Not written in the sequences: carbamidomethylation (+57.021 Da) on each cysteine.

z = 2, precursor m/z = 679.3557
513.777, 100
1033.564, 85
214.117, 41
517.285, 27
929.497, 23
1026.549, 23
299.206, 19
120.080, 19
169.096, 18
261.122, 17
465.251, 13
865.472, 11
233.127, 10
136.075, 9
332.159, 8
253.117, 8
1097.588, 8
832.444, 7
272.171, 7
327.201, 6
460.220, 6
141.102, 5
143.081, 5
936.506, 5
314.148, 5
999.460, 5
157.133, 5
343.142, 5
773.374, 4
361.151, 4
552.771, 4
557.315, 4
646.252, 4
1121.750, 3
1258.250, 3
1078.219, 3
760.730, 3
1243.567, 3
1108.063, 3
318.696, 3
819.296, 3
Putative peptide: YPAPPGAFWVPR (99%)
Modifications: none; Calculated mass: 1356.6979 Da; Backbone bonds with an ion: 6 of 11; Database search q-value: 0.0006; Source protein: Phospholipid/glycerol acyltransferase (MSMEI_6240, I7GFR2); Protein positions: 206-217; Measured neutral mass: 1356.697 Da; Termini: one end was not made by the enzyme; Residues the ladder does not order: Y1-P2, G6-F8, W9-V10, P11-R12
Matched peaks: 513.777 (y9^2) | 929.497 (y8) | 1026.549 (y9) | 120.080 (immonium F) | 169.096 (internal-PA) | 261.122 (b2) | 465.251 (y8^2) | 233.127 (a2) | 136.075 (immonium Y) | 332.159 (b3) | 1097.588 (y10) | 832.444 (y7) | 272.171 (y2) | 141.102 (internal-PA-CO) | 314.148 (b3-H2O) | 557.315 (y4)

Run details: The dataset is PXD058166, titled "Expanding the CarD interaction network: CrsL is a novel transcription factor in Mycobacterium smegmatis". Source organism: Mycolicibacterium smegmatis. Conditions of this sample: material: cells; genotype: ApeB-FLAG; treatment: anhydrotetracycline induction; dose: 10 ng/mL anhydrotetracycline; time: stationary phase (24 h); medium: Middlebrook 7H9 with 0.2% glycerol and 0.05% Tween 80; extract: anti-FLAG immunoprecipitation eluate. Protein cleavage by trypsin. Which instrument and fragmentation? Orbitrap Fusion Lumos and HCD.